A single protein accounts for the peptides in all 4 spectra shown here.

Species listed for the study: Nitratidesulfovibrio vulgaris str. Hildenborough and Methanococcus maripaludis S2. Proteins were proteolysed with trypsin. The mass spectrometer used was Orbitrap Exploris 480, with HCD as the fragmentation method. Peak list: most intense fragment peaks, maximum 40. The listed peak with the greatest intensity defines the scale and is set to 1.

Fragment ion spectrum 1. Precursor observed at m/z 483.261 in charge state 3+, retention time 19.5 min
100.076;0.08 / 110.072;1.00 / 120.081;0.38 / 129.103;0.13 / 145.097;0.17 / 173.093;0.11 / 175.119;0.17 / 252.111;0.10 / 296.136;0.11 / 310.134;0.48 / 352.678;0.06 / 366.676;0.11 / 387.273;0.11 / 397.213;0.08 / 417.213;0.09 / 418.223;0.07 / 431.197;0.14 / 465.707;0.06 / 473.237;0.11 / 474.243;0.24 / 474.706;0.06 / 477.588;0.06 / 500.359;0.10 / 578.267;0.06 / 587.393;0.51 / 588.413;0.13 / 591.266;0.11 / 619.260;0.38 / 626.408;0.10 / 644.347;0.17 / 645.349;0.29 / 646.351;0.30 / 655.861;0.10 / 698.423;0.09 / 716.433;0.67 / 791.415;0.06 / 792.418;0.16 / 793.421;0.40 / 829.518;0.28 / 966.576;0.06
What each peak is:
ion	m/z
y1 +R	175.119
y3 +VL	387.273
y4 +L	500.359
y5 +S	587.393
y6 +E	716.433
y7 +L	829.518
y8 +H	966.576
y11++ +NTE	655.861
b2 +HN	252.111
b5 +TEH	619.260
b5++	310.134
b6++ +L	366.676
b7++ +E	431.197
y6-H2O	698.423
b8-H2O++	465.707
a5	591.266
p-NH3+++	477.588
Imm-H	110.072
Putative peptide: HNTEHLESLVLR
Conf.: confident, 99%
Competing matches: none found

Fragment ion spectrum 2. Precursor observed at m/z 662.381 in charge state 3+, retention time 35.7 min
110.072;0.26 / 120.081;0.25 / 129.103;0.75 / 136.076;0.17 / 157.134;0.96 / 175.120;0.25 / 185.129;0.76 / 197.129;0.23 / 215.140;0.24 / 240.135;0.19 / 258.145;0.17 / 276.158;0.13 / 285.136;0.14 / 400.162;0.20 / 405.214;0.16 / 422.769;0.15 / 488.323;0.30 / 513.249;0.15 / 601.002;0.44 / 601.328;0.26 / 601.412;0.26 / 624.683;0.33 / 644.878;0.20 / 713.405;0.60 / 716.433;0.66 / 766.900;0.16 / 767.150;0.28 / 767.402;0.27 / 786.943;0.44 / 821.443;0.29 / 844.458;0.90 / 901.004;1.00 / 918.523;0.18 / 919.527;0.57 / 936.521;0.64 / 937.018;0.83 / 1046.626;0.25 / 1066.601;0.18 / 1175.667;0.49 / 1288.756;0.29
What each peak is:
ion	m/z
y1 +R	175.120
y4 +SLL	488.323
y5 +L	601.412
y6 +D	716.433
y7++ +K	422.769
y9 +TT	1046.626
y10 +E	1175.667
y11 +L	1288.756
y11++	644.878
y12++ +H	713.405
y13++ +F	786.943
y14++ +D	844.458
y15++ +L	901.004
y15+++	601.002
y16++ +A	936.521
y16+++	624.683
b2 +LA	185.129
a2	157.134
internal-FH	285.136
internal-DFH	400.162
internal-LDFH	513.249
Imm-H	110.072
Imm-F	120.081
y16++ isotope	937.018
Putative peptide: LALDFHLETTKDLSLLR
Conf.: confident, 99%
Competing matches: none found

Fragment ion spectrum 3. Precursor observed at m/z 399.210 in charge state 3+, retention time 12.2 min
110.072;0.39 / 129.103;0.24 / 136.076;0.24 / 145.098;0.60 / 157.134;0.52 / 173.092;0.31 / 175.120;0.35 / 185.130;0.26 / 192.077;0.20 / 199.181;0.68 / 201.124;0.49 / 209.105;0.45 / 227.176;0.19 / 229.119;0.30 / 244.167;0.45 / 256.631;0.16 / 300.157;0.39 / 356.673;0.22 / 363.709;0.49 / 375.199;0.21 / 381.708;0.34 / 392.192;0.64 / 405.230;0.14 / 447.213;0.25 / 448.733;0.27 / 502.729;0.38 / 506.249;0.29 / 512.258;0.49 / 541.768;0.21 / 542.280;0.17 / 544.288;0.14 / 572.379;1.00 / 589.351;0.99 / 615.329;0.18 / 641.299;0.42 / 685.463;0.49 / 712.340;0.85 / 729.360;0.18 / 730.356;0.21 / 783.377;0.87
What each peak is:
ion	m/z
y1 +R	175.120
y3 +AE	375.199
y4 +H	512.258
y4++	256.631
y5 +E	641.299
y6 +A	712.340
y6++	356.673
y7 +A	783.377
y7++	392.192
y8++ +L	448.733
y9++ +D	506.249
y10++ +A	541.768
b2 +LA	185.130
b3 +D	300.157
a2	157.134
internal-DL-CO	201.124
internal-HA	209.105
internal-DL	229.119
Imm-H	110.072
Putative peptide: LADLAAEHAER
Conf.: confident, 99%
Competing matches: none found

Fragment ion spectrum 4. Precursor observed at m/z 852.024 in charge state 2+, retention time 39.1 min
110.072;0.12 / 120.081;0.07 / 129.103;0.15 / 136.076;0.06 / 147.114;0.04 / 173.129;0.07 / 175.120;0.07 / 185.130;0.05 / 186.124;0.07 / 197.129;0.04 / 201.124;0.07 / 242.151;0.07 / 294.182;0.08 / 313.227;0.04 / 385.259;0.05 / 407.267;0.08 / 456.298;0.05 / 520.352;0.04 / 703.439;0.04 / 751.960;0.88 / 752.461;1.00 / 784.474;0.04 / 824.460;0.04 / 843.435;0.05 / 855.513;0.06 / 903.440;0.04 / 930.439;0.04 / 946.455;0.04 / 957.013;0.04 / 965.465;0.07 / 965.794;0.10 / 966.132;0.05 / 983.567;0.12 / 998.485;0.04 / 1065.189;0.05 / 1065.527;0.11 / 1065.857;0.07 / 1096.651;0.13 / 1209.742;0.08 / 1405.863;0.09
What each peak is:
ion	m/z
y1 +R	175.120
y3 +PL	385.259
y4 +A	456.298
y7 +TNI	784.474
y8 +A	855.513
y9 +Q	983.567
y10 +I	1096.651
y11 +I	1209.742
y13 +PV	1405.863
y13++	703.439
y14++ +P	751.960
b2 +SL	201.124
a2	173.129
internal-IA	185.130
internal-PV	197.129
internal-IQ	242.151
internal-PPV	294.182
internal-LPPV	407.267
internal-PPVII	520.352
y14++ isotope	752.461
Putative peptide: SLPPVIIQATNIAPLR
Conf.: confident, 99%
Competing matches: none found

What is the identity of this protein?
Radical SAM domain protein (DVU_3004, Q726V2, Nitratidesulfovibrio vulgaris).

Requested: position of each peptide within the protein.
SLPPVIIQATNIAPLR (56-71), LADLAAEHAER (163-173), LALDFHLETTKDLSLLR (239-255), HNTEHLESLVLR (467-478).

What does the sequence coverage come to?
That is 56 of 624 residues, so 9%.